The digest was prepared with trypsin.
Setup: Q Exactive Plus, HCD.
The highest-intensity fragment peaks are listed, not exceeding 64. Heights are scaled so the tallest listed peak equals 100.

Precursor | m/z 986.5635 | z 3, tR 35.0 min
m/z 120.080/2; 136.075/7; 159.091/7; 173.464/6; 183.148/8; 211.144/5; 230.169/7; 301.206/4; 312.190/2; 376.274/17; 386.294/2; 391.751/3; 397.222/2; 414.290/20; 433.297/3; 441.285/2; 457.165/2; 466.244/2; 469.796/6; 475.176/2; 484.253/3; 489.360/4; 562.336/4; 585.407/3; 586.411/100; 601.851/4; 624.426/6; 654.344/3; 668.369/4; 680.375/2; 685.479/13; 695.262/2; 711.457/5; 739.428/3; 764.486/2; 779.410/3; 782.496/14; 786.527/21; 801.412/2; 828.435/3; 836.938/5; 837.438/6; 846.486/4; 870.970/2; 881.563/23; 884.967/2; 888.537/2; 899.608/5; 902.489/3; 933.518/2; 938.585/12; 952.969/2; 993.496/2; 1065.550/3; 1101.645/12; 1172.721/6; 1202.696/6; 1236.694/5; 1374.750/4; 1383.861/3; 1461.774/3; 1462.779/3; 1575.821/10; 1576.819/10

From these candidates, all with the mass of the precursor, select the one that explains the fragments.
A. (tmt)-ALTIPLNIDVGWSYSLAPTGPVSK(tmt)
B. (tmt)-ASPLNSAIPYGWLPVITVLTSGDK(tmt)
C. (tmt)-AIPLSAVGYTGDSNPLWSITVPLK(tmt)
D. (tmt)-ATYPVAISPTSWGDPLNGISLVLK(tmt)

Answer: C
For the b and y ions, the match counts are 3 for A, 2 for B, 19 for C and 3 for D.

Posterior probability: 99%
Fragment ions: 586.411: y3 | 881.563: b7 | 786.527: y5 | 414.290: b2 | 376.274: y1 | 782.496: b6 | 685.479: y4 | 938.585: b8 | 1101.645: b9 | 1576.819: b14 M+1 | 1575.821: b14 | 183.148: int. IP-CO | 159.091: W immonium | 230.169: intact tag | 136.075: Y immonium | 1202.696: b10 | 1172.721: y8 | 624.426: b4 | 211.144: int. IP | 899.608: y6 | 711.457: b5 | 301.206: b1 | 489.360: y2 | 1374.750: b12 | 1462.779: b13 M+1 | 484.253: int. PLWS | 1461.774: b13 | 397.222: int. PLW | 764.486: b6-H2O | 386.294: a2